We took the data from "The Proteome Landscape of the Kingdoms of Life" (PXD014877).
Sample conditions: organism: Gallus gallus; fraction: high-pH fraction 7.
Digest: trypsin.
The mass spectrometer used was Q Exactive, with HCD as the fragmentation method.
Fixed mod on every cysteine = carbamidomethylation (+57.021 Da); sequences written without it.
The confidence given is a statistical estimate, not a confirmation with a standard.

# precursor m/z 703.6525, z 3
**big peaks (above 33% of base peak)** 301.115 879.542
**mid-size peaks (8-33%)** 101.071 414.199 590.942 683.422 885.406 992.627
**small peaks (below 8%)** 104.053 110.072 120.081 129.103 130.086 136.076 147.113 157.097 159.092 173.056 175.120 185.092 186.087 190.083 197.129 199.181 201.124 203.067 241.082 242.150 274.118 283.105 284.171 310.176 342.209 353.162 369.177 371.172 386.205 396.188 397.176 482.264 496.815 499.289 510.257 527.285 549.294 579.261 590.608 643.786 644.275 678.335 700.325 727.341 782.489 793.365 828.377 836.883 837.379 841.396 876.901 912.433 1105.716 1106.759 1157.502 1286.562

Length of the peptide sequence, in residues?
17 residues.

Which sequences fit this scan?
1. (pyro)-QEVPSWLENMAYEQHHK	0.99

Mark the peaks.
* 101.071 = immonium Q
* 885.406 = y_14++
* 590.942 = y_14+++ isotope
* 590.608 = y_14+++
* 912.433 = y_7+
* 136.076 = immonium Y
* 841.396 = y_6+
* 837.379 = y_13++ isotope
* 793.365 = y_12++
* 836.883 = y_13++
* 159.092 = immonium W
* 700.325 = y_11++
* 147.113 = y_1+
* 110.072 = immonium H
* 678.335 = y_5+
* 129.103 = y_1-H2O+
* 284.171 = y_2+
* 643.786 = y_10++
* 130.086 = y_1-NH3+
* 104.053 = immonium M
* 353.162 = internal PSW-H2O
* 371.172 = internal PSW
* 727.341 = internal PSWLEN
* 1286.562 = y_10+
* 241.082 = b_2+
* 549.294 = y_4+
* 876.901 = y_14-NH3++
* 579.261 = y_9++
* 828.377 = y_13-NH3++